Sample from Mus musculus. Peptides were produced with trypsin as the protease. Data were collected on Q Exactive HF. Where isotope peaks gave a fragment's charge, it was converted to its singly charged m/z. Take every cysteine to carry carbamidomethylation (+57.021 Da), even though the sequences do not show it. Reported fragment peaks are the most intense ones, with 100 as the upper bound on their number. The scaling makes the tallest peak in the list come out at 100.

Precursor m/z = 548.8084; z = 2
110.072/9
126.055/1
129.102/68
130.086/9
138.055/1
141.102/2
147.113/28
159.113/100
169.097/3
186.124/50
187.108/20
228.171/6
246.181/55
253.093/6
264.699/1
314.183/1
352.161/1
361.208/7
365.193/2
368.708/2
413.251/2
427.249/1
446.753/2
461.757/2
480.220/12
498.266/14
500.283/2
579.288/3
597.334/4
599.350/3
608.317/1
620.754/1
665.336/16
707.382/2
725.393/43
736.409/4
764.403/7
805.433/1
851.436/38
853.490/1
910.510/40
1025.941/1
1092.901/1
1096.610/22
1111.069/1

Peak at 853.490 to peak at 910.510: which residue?
The spacing comes out at 57.020. That corresponds to glycine (G), residue mass 57.021.

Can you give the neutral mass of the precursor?
1095.602 Da, the result of (m/z minus 1.00728) times 2.

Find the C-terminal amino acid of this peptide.
Residue: lysine (K).

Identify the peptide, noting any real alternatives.
SVGKGAVHDVK 0.99

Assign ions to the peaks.
159.11 is a(2) | 129.10 is y(1)-H2O | 246.18 is y(2) | 186.12 is internal GK | 725.39 is y(7) | 910.51 is y(9) | 851.44 is b(9) | 147.11 is y(1) | 1096.61 is precursor | 187.11 is b(2) | 498.27 is y(4) | 130.09 is y(1)-NH3 | 110.07 is immonium H | 361.21 is y(3) | 253.09 is internal HD | 228.17 is y(2)-H2O | 736.41 is b(8) | 597.33 is y(5) | 169.10 is b(2)-H2O | 599.35 is b(7) | 500.28 is b(6) | 365.19 is internal GAVH | 446.75 is y(9)-H2O 2+ | 368.71 is b(8) 2+ | 707.38 is y(7)-H2O | 352.16 is internal VHD | 427.25 is y(8) 2+ | 314.18 is internal GKGA | 853.49 is y(8)

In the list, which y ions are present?
y1, y2, y3, y4, y5, y7, y8 and y9.